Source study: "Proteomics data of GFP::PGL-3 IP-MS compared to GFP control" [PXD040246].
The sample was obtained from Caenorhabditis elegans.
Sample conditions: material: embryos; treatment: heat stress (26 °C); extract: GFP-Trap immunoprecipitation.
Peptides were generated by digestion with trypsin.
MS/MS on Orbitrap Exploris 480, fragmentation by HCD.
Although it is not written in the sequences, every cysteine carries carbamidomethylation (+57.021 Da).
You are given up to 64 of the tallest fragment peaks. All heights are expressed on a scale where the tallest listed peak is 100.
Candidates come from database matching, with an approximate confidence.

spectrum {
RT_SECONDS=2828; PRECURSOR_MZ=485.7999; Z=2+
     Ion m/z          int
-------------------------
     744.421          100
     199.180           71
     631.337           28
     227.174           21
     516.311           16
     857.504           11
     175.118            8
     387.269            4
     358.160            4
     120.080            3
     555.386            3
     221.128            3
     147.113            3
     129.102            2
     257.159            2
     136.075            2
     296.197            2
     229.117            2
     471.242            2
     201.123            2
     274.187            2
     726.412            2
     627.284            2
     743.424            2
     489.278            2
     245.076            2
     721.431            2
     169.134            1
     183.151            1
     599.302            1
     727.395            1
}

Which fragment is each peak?
175.118 -> y1; 274.187 -> y2; 387.269 -> y3; 516.311 -> y4; 631.337 -> y5; 744.421 -> y6; 857.504 -> y7; 227.174 -> b2; 257.159 -> y2-17; 726.412 -> y6-18; 727.395 -> y6-17; 199.180 -> a2; 201.123 -> LD-28 internal; 229.117 -> LD internal; 245.076 -> DE internal; 358.160 -> LDE internal; 471.242 -> ILDE internal

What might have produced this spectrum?
LILDEIVR
Chance of being right: 0.99
Competing matches: nothing close